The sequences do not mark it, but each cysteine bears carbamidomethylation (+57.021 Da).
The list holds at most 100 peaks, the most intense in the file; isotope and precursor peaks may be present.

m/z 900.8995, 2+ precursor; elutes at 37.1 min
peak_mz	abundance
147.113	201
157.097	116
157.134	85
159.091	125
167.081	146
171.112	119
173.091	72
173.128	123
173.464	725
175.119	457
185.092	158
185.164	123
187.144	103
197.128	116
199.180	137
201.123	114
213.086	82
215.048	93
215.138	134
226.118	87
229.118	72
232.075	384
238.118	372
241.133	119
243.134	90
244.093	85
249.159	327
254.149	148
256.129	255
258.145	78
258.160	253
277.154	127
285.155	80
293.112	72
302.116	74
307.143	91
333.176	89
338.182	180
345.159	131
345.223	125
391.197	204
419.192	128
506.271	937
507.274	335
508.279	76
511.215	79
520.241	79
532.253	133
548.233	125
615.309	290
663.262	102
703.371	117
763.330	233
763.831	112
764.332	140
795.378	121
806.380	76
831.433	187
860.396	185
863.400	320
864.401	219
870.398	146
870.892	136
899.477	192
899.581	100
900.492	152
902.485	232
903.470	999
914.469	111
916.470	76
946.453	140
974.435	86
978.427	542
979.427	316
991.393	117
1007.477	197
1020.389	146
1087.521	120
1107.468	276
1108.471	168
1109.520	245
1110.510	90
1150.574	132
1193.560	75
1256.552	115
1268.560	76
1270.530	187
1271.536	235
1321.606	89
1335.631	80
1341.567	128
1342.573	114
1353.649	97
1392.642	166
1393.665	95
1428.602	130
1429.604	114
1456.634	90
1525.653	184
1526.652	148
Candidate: ACIAEM[Oxidation]YDQATADAVR
Match probability: 0.99
Elemental formula: C73H117N21O28S2 | Cleavages seen: 9 of 15 | Measured neutral mass: 1799.784 Da | Residues the ladder does not order: A1-C2, A4-E5, A10-D13, A14-V15
Annotated peaks: [(175.119, "y1"), (232.075, "b2"), (345.159, "b3"), (345.223, "y3"), (615.309, "y6-NH3"), (703.371, "y7"), (831.433, "y8"), (946.453, "y9"), (1109.520, "y10"), (1256.552, "y11"), (1321.606, "y12-CH4SO"), (1392.642, "y13-CH4SO"), (1456.634, "y13")]

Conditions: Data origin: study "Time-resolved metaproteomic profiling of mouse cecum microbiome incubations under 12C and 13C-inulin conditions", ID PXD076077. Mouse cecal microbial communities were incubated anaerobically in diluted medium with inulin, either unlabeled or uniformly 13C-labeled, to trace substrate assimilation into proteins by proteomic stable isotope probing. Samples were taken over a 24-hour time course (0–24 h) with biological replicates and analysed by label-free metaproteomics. Protein digestion was performed with trypsin. The spectra come from Orbitrap Fusion, and fragmentation was by HCD.